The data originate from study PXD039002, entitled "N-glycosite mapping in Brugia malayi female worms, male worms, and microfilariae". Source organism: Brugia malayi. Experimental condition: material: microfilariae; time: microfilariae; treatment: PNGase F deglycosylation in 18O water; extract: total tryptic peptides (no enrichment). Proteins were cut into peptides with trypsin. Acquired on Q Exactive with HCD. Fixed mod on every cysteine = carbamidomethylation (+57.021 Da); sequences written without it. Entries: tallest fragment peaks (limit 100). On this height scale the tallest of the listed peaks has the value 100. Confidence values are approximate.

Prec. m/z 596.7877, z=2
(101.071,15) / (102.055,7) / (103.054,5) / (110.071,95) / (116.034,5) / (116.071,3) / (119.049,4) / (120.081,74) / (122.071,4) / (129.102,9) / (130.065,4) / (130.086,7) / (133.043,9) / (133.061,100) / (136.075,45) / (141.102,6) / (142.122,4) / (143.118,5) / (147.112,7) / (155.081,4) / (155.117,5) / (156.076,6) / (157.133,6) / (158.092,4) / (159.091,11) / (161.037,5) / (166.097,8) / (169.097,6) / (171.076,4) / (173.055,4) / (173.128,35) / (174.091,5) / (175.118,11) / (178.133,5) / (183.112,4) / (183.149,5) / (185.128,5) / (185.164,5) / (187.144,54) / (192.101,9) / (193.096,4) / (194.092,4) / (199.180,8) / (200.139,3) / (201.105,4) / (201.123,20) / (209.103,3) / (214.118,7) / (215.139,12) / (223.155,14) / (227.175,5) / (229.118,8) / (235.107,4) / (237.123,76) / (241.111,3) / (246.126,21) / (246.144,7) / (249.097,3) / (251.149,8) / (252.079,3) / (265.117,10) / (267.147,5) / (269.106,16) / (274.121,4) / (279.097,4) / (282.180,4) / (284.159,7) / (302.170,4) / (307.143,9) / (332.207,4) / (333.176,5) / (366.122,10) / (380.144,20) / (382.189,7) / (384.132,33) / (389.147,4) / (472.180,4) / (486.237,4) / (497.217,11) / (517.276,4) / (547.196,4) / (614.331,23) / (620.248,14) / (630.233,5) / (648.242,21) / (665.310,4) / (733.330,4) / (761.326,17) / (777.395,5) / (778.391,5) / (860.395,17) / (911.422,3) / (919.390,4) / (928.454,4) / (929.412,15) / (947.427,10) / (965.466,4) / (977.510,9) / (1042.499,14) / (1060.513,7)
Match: TYDMHIVSLN
Estimated confidence: 0.99
Chemical formula: C52H81N13O17S
Monoisotopic mass: 1191.5594 Da
Error: +1.2 ppm
Intensity explained: 56%
Bond coverage: 7 of 9
From protein: Bm5638 (Bm5638, A0A0J9XNP2)
Organism: Brugia malayi
Cleavage: one end was not made by the enzyme
Order not fixed by the main ion series: T1-Y2, M4-H5
Peak labels:
- Imm-H, 110.07
- y1-17, 116.03
- y1, 133.06
- Imm-Y, 136.08
- SL-28 internal, 173.13
- SL-18 internal, 183.11
- SL internal, 201.12
- HI-28 internal, 223.16
- y2-17, 229.12
- a2, 237.12
- MH-28 internal, 241.11
- y2, 246.14
- HI internal, 251.15
- b2, 265.12
- MH internal, 269.11
- YD internal, 279.10
- y3, 333.18
- b3, 380.14
- MHI internal, 382.19
- DMH internal, 384.13
- DMHI internal, 497.22
- YDMH internal, 547.20
- a5, 620.25
- b5-18, 630.23
- b5, 648.24
- a6, 733.33
- b6, 761.33
- b7, 860.40
- y8-17, 911.42
- y8, 928.45
- b8-18, 929.41
- b8, 947.43
- b9-18, 1042.50
- b9, 1060.51